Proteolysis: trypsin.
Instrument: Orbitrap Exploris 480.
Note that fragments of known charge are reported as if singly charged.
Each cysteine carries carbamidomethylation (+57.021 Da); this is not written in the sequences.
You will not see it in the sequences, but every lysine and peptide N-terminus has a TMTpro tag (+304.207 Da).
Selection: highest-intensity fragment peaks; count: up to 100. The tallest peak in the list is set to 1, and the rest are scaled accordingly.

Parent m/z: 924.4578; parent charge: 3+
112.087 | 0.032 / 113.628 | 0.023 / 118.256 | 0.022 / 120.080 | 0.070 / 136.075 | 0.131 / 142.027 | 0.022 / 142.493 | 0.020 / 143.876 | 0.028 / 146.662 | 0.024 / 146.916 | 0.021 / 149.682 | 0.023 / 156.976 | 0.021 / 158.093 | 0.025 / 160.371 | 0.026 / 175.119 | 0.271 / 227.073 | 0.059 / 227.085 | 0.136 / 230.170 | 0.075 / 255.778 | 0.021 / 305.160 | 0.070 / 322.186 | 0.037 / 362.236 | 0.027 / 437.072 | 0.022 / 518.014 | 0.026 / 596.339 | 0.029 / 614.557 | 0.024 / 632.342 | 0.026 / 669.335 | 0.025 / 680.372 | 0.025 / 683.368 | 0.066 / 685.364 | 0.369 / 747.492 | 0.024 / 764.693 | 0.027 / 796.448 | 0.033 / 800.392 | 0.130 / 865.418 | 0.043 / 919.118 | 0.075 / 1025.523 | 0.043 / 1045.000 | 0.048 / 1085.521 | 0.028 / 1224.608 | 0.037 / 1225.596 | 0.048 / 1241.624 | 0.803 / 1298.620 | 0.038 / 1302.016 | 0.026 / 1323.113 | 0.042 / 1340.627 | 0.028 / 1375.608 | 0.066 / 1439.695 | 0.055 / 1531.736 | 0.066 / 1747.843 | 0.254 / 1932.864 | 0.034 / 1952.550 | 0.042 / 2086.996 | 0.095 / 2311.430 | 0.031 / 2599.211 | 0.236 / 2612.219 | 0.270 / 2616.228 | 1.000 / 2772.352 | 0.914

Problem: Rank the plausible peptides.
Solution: GFSSINDQYVDGLRDDSLYFR
Est. probability: 0.99
Could also be: nothing close

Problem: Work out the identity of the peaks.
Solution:
1241.624: y10
685.364: y5
175.119: y1
136.075: Imm-Y
800.392: y6
2086.996: b16
120.080: Imm-F
305.160: y2-NH3
683.368: b4
1225.596: b19 2+
1045.000: y17 2+
865.418: y14-NH3 2+
1025.523: b7
1298.620: b9-H2O
1224.608: y10-NH3
322.186: y2
796.448: b5
112.087: Imm-R-NH3
596.339: b3
362.236: b1
158.093: y1-NH3

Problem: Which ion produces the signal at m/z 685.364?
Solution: m/z 685.364 represents y5, namely the last 5 residues (SLYFR), charge 1+.

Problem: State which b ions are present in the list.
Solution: b1, b3, b4, b5, b7, b16 and b19.